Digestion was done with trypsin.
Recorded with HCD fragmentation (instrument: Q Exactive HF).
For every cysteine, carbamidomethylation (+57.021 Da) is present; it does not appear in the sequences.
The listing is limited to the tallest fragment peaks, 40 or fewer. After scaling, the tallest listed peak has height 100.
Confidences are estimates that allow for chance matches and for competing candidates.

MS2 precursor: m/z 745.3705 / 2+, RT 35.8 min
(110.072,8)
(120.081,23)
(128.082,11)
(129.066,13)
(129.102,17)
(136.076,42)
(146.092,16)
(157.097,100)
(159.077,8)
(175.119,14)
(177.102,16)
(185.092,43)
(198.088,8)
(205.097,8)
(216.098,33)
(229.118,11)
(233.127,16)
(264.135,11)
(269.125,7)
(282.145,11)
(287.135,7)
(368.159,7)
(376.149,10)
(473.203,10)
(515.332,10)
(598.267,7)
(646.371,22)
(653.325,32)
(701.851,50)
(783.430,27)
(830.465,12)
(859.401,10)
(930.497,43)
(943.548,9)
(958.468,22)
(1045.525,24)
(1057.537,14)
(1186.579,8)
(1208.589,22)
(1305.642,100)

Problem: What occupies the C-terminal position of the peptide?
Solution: Arginine [R].

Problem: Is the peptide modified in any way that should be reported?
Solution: Nope.

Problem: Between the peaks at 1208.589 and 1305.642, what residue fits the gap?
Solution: The gap equals 97.053 and corresponds to proline (P), which has a residue mass of 97.053.

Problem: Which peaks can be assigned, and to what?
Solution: y1 = 175.119, y4 = 515.332, y5 = 646.371, y6 = 783.430, y7 = 930.497, y8 = 1045.525, y9 = 1208.589, y10 = 1305.642, y10^2+ = 653.325, y11^2+ = 701.851, b2 = 185.092, b3 = 282.145, b3-18 = 264.135, a2 = 157.097, PYD internal = 376.149, PPYD internal = 473.203, Imm-H = 110.072, Imm-F = 120.081, Imm-Y = 136.076

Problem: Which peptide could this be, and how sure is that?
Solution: SPPYDFHMLNLR (confidence 99%)

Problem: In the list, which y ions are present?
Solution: y1, y4, y5, y6, y7, y8, y9, y10 and y11.

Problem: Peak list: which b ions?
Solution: b2 and b3.